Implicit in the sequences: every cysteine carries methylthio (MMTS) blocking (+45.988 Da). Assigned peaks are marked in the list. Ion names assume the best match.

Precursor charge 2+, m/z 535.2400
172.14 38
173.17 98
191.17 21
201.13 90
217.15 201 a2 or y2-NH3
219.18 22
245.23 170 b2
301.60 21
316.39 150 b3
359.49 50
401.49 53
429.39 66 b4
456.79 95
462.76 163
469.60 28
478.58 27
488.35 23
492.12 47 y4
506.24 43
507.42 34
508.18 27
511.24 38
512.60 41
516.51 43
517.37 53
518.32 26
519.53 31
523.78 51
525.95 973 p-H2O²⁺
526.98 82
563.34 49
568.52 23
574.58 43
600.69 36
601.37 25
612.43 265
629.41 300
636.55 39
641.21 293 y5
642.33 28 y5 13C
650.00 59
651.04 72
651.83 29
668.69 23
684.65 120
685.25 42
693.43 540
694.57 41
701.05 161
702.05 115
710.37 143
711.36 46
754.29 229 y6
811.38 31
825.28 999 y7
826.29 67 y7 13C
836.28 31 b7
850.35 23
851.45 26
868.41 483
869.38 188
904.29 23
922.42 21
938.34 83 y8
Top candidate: MLALCEESK
P(correct): 99%
Chemical formula: C43H76N10O15S3
Theoretical neutral mass: 1068.4654 Da
Precursor error: +0.1 ppm
Explained intensity: 44%
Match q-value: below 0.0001
From protein: Synaptosomal-associated protein (BEMITA_LOCUS7052, A0A9P0AA49)
Protein positions: 41-49
Precursor neutral mass: 1068.465 Da

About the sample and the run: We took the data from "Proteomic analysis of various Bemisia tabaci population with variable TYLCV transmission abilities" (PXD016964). Source species: Bemisia tabaci. Whole-body proteomes of nine laboratory-reared whitefly populations from two cryptic species (MEAM1 and MED) differing in their ability to transmit Tomato yellow leaf curl virus were compared. The aim was to find insect and bacterial symbiont proteins associated with efficient virus transmission, with three biological and three technical replicates per population. Recorded for this sample: material: whole adult insects; medium: cotton seedlings. The digest was prepared with trypsin. Recorded on LTQ Orbitrap Velos. Low-resolution MS/MS; allow 0.5 m/z on fragment masses.